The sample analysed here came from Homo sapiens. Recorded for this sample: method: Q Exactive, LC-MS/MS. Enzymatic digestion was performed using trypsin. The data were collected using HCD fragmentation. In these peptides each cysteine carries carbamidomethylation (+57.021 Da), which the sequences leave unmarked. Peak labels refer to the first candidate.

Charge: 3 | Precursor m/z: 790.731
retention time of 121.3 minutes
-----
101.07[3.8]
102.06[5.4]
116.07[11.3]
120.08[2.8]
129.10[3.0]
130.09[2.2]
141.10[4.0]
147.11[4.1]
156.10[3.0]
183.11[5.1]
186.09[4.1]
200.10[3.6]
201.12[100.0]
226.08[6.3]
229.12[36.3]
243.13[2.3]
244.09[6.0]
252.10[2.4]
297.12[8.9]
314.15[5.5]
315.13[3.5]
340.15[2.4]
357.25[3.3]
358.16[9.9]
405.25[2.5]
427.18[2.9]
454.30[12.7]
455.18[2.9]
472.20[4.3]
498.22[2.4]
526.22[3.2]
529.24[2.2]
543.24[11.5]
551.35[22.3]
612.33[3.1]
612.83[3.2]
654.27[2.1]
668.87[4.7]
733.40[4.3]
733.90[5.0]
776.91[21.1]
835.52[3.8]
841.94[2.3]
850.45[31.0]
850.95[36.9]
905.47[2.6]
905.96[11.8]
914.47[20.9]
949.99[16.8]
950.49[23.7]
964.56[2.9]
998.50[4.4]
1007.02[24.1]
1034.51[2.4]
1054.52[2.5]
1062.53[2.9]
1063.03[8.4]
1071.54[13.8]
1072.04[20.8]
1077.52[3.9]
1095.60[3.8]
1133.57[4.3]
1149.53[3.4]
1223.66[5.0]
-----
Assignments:
147.11	y1 +K
357.25	y3 +PL
454.30	y4 +P
551.35	y5 +P
835.52	y7 +RQ
964.56	y8 +E
1095.60	y9 +M
1223.66	y10 +Q
612.33	y10^2+
668.87	y11^2+ +I
733.40	y12^2+ +E
776.91	y13^2+ +S
850.45	y14^2+ +F
914.47	y15^2+ +Q
949.99	y16^2+ +A
1007.02	y17^2+ +N
1071.54	y18^2+ +E
229.12	b2 +DL
358.16	b3 +E
472.20	b4 +N
543.24	b5 +A
129.10	y1-H2O
130.09	y1-NH3
841.94	y14-NH3^2+
905.47	y15-H2O^2+
905.96	y15-NH3^2+
998.50	y17-NH3^2+
1062.53	y18-H2O^2+
1063.03	y18-NH3^2+
340.15	b3-H2O
455.18	b4-NH3
526.22	b5-NH3
654.27	b6-NH3
201.12	a2
186.09	NA internal
200.10	AQ internal
226.08	EN-H2O internal
243.13	LE internal
244.09	EN internal
314.15	NAQ internal
405.25	PPPL internal
101.07	immonium Q
102.06	immonium E
120.08	immonium F
612.83	y10^2+ 13C
733.90	y12^2+ 13C
850.95	y14^2+ 13C
950.49	y16^2+ 13C
1072.04	y18^2+ 13C
Candidate peptides: {"DLENAQFSEIQMERQPPPLK": "99%"}
Molecular formula: C103H164N28O34S | Calculated monoisotopic mass: 2369.1685 Da | Intensity explained: 90% | Protein: Thiol S-methyltransferase TMT1B (TMT1B, Q6UX53) | Protein's organism: Homo sapiens | Neutral mass: 2369.171 Da | Order not fixed by the main ion series: D1-L2, R14-Q15, P18-L19